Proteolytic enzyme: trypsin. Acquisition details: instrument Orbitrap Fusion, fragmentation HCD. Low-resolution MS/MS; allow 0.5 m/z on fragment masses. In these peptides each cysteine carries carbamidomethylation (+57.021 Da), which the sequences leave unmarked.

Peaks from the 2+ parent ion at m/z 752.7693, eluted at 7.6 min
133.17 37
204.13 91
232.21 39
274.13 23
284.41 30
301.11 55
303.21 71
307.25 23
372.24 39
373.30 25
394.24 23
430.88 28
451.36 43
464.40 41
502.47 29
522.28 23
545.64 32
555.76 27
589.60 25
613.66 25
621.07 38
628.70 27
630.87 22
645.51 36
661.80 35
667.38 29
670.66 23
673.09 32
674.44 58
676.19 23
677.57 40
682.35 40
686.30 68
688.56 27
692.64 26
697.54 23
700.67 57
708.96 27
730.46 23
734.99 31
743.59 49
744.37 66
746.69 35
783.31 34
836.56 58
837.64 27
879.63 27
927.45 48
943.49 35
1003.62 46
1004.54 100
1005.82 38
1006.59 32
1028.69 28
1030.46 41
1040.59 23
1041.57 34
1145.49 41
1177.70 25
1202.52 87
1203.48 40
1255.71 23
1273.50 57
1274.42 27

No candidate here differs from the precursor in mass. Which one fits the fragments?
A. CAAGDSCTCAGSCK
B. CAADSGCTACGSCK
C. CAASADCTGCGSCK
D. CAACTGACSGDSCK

Which one? A, CAAGDSCTCAGSCK.

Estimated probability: 0.99
Peak labels: 133.17 = a1+, 204.13 = a2+, 232.21 = b2+, 303.21 = b3+, 307.25 = y2+, 394.24 = y3+, 451.36 = y4+, 522.28 = y5+, 673.09 = y13++, 682.35 = y6+, 743.59 = parent-H2O++, 783.31 = y7+, 943.49 = y8+, 1030.46 = y9+, 1145.49 = y10+, 1202.52 = y11+, 1203.48 = y11+ M+1, 1273.50 = y12+, 1274.42 = y12+ M+1